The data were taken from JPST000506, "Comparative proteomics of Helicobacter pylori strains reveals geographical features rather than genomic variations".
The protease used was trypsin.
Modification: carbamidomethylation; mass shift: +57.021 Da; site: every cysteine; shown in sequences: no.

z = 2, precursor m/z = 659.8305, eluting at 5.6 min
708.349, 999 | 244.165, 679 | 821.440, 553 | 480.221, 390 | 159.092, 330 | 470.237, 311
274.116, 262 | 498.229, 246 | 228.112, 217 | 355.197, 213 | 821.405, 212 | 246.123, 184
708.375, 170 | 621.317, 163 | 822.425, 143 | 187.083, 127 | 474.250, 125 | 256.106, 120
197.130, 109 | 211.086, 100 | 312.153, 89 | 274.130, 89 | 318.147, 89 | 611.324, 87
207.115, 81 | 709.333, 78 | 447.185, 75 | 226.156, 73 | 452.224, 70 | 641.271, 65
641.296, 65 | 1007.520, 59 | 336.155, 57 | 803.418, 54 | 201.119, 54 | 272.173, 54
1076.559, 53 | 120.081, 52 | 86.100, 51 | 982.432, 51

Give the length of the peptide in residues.
Residue count: 11.

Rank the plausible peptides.
* [-17.0265]-QISWISFTEPK (very strong)

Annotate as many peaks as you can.
imm(F) 120.081; imm(W) 159.092; a2 197.130; b2-H2O 207.115; y2 244.165; internal SW-CO 246.123; internal SW-H2O 256.106; internal SW 274.116; b3 312.153; internal SFT 336.155; y3-H2O 355.197; a4 470.237; y4 474.250; b4-H2O 480.221; b4 498.229; b5 611.324; y5 621.317; y6 708.349; y7-H2O 803.418; y7 821.440; y8 1007.520